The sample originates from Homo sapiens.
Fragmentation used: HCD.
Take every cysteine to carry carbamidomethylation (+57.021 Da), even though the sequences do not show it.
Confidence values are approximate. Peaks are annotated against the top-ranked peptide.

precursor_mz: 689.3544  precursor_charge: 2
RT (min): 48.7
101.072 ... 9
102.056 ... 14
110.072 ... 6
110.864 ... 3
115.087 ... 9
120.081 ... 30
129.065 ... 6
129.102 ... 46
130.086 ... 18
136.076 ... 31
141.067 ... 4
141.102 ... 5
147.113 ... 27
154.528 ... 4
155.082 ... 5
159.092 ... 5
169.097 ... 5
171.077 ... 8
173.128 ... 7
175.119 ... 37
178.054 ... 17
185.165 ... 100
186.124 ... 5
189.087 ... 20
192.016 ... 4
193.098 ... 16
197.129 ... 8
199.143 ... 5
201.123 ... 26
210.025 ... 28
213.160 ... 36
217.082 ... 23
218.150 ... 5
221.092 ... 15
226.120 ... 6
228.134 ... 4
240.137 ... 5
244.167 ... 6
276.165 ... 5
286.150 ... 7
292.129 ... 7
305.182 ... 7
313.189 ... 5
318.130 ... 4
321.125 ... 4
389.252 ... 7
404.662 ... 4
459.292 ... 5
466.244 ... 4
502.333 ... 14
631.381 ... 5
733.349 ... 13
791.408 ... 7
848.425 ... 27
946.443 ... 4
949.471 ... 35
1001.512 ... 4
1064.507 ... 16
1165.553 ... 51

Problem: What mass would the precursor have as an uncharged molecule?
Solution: The neutral mass is 1376.694 Da, from (m/z − 1.00728) × 2.

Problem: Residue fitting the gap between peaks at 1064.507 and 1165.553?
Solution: The gap is 101.046, which matches threonine (T), residue mass 101.048.

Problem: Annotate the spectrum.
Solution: 175.119 y1 +R | 276.165 y2 +T | 389.252 y3 +L | 502.333 y4 +I | 631.381 y5 +E | 791.408 y6 +C | 848.425 y7 +G | 949.471 y8 +T | 1064.507 y9 +D | 1165.553 y10 +T | 213.160 b2 +LV | 466.244 y8-H2O++ | 185.165 a2 | 173.128 internal-VT-CO | 189.087 internal-TD-CO | 201.123 internal-VT | 217.082 internal-TD | 318.130 internal-TDT | 102.056 Imm-E

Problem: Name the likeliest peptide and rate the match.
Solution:
#1 LVTDTGCEILTR [almost certain]

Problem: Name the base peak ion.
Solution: That peak, m/z 185.165, is a2: the first 2 residues (LV), charge 1+, minus CO.